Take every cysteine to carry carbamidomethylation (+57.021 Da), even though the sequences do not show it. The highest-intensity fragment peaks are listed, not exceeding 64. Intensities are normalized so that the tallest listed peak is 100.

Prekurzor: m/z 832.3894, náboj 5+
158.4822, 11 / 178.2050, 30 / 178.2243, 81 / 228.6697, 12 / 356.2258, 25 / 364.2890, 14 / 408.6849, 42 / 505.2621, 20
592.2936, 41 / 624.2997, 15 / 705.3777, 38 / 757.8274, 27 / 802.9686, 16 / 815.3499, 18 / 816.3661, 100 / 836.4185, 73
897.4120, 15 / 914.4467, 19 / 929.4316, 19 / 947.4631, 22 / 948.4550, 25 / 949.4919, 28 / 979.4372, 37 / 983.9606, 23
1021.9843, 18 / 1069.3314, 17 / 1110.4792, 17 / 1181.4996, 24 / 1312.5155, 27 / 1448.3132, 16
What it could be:
- MPPPQAFTCNTADAPSKDIFVK(gg)LTTMAMYPEDHYR | 0.35
- MPPPQAFTCNTADAPSK(gg)DIFVKLTTMAMYPEDHYR | 0.25
Measured neutral mass: 4156.911 Da
Labelled peaks for the leading candidate: 816.3661 y(6) | 408.6849 y(6) 2+ | 979.4372 y(7) | 757.8274 y(12) 2+ | 1181.4996 y(9) | 1021.9843 b(19) 2+ | 1110.4792 y(8)
Looks chimeric with: AEGSDVANAVLDGADCIMLSGETAK (3+), giving 505.2621 y(5) | 592.2936 y(6) | 705.3777 y(7) | 836.4185 y(8)

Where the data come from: Sample species: Homo sapiens. The sample: strain: HEK293T; material: cells; genotype: mysterin ATPase mutant (K2426A/K2775A) overexpression; extract: K-ε-GG ubiquitin remnant peptide enrichment. Protein cleavage by trypsin. Instrument = Orbitrap Fusion Lumos; fragmentation = HCD.